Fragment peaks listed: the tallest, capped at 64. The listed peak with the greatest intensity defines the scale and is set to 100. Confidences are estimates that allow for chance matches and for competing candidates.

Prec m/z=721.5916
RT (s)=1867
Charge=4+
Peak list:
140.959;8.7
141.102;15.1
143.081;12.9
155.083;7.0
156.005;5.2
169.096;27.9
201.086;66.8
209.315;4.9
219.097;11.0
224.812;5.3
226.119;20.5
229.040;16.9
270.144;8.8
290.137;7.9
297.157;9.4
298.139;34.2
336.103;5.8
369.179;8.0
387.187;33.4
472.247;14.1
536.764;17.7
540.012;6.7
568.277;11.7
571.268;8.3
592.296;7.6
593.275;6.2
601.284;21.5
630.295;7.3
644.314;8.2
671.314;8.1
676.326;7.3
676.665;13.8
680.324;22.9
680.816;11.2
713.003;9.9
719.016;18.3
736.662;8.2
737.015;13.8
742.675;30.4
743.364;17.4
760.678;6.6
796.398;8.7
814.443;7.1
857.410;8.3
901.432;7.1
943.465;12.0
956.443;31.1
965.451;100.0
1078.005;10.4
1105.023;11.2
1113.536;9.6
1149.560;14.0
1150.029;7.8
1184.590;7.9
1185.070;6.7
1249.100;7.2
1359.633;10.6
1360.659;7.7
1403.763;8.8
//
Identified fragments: 965.451 -> b18²⁺, 201.086 -> y2-H2O, 298.139 -> internal AEP, 387.187 -> y4, 956.443 -> b18-H2O²⁺, 742.675 -> b21³⁺, 169.096 -> internal PA, 680.324 -> b13²⁺, 601.284 -> b11²⁺, 226.119 -> internal PQ, 719.016 -> b20³⁺, 536.764 -> b10²⁺, 141.102 -> internal PA-CO, 472.247 -> b9²⁺, 676.665 -> b19³⁺ M+1, 143.081 -> internal AA, 568.277 -> internal PQAAAE, 1105.023 -> b21-NH3²⁺, 219.097 -> y2, 1359.633 -> b13, 1078.005 -> b20²⁺, 1113.536 -> b21²⁺, 297.157 -> internal PQA, 857.410 -> y9, 571.268 -> internal PKESE, 671.314 -> b13-H2O²⁺, 369.179 -> y4-H2O, 290.137 -> y3, 1184.590 -> b23²⁺, 676.326 -> b19³⁺, 1249.100 -> b24²⁺, 814.443 -> b8
Proposed sequence: [Carbamidomethyl]-KKAEGAATEEEGTPKESEPQAAAEPAEA
Certainty: 0.15
Alternatives: K[Carbamidomethyl]KAEGAATEEEGTPKESEPQAAAEPAEA [0.05]; KK[Carbamidomethyl]AEGAATEEEGTPKESEPQAAAEPAEA [0.05]; KKAE[Carbamidomethyl]GAATEEEGTPKESEPQAAAEPAEA [0.05]
Observed mass: 2882.337 Da

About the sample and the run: The sample derives from Homo sapiens. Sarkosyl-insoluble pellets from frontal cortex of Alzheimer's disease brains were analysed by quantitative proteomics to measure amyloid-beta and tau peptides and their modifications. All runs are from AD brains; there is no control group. The sample: material: frontal cortex; clinical group: Alzheimer's disease. Proteins were cut into peptides with Lys-N. Setup: Orbitrap Eclipse, HCD.